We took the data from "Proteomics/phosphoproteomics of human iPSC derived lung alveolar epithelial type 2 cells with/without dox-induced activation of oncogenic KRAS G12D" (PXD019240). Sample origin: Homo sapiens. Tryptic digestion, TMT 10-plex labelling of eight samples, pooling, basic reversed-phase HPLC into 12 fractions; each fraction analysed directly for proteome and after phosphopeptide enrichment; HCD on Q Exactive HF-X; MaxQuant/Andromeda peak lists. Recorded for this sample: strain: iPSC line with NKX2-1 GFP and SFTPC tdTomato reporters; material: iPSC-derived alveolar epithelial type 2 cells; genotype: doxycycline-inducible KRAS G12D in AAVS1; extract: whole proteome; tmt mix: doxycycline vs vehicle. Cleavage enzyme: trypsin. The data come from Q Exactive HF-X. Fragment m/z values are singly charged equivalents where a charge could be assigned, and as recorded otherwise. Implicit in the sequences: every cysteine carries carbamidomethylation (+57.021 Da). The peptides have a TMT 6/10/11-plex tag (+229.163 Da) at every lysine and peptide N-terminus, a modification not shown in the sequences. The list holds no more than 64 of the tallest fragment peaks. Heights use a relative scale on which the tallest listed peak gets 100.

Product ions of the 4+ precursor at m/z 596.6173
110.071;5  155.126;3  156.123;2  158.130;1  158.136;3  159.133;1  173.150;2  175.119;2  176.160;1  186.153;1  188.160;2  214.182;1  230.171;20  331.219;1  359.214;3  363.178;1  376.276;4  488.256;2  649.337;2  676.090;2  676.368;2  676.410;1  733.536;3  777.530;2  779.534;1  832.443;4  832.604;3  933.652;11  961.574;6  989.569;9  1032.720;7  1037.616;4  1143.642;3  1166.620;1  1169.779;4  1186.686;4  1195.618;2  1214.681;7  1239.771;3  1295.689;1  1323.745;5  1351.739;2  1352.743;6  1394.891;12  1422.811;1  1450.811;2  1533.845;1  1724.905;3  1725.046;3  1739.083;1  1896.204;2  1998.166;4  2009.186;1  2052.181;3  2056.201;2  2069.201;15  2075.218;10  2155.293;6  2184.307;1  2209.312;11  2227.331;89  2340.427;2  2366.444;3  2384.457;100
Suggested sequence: EESGKPGAHVTVKK (prob. 99%)
Mods: only the fixed ones
Elemental formula: C95[13C]16H187N23[15N]4O29
Cleavages seen: 10 of 13
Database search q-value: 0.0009
Species: Homo sapiens
Measured neutral mass: 2382.440 Da
Order not shown by the fragments: S3-K5, P6-G7
Fragment matches:
110.071;5 [H immonium]  155.126;3 [?]  156.123;2 [?]  158.130;1 [?]  158.136;3 [?]  159.133;1 [?]  173.150;2 [?]  175.119;2 [?]  176.160;1 [?]  186.153;1 [?]  188.160;2 [?]  214.182;1 [?]  230.171;20 [cleaved tag]  331.219;1 [a1]  359.214;3 [b1]  363.178;1 [?]  376.276;4 [y1]  488.256;2 [b2]  649.337;2 [?]  676.090;2 [?]  676.368;2 [b9++]  676.410;1 [?]  733.536;3 [y2]  777.530;2 [?]  779.534;1 [?]  832.443;4 [?]  832.604;3 [y3]  933.652;11 [y4]  961.574;6 [a5]  989.569;9 [b5]  1032.720;7 [y5]  1037.616;4 [?]  1143.642;3 [b7]  1166.620;1 [?]  1169.779;4 [y6]  1186.686;4 [a8]  1195.618;2 [?]  1214.681;7 [b8]  1239.771;3 [?]  1295.689;1 [?]  1323.745;5 [a9]  1351.739;2 [b9]  1352.743;6 [?]  1394.891;12 [y9]  1422.811;1 [a10]  1450.811;2 [b10]  1533.845;1 [b11-H2O]  1724.905;3 [?]  1725.046;3 [?]  1739.083;1 [?]  1896.204;2 [y12]  1998.166;4 [?]  2009.186;1 [?]  2052.181;3 [?]  2056.201;2 [?]  2069.201;15 [?]  2075.218;10 [?]  2155.293;6 [?]  2184.307;1 [?]  2209.312;11 [?]  2227.331;89 [?]  2340.427;2 [?]  2366.444;3 [?]  2384.457;100 [?]